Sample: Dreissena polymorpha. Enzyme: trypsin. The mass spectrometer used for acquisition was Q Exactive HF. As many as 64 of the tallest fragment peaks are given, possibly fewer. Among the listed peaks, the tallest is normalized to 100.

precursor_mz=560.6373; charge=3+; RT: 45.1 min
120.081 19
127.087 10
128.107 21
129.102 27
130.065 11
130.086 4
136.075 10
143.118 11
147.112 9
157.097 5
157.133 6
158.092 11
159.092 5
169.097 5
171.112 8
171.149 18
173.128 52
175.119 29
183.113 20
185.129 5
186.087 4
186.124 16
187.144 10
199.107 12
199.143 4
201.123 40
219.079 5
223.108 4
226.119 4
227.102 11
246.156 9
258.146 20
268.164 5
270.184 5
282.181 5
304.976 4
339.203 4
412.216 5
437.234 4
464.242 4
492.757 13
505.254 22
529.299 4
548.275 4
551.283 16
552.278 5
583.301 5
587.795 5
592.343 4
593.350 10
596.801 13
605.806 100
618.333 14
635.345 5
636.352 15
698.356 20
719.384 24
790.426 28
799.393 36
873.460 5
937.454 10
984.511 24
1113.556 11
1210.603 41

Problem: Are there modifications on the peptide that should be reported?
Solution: Yes. Modification entry: carbamidomethylation on K8.

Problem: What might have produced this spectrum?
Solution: VTVGLPEK[Carbamidomethyl]TFSSTTR
Certainty: strong

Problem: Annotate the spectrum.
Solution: 120.081: F immonium; 129.102: VG-CO internal; 143.118: GL-CO internal; 157.097: VG internal; 158.092: y1-NH3; 171.112: GL internal; 173.128: a2; 175.119: y1; 183.113: b2-H2O; 199.107: PE-CO internal; 201.123: b2; 227.102: PE internal; 258.146: TVG internal; 268.164: GLP internal; 282.181: b3-H2O; 339.203: b4-H2O; 412.216: PEK[Carbamidomethyl] internal; 464.242: y4; 492.757: y8(2+); 548.275: y9-H2O(2+); 551.283: y5; 596.801: y10-H2O(2+); 605.806: y10(2+); 698.356: y6; 799.393: y7; 984.511: y8; 1113.556: y9; 1210.603: y10

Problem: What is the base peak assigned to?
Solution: The peak at m/z 605.806 comes from y10(2+), that is, the last 10 residues (PEKTFSSTTR), charge 2+.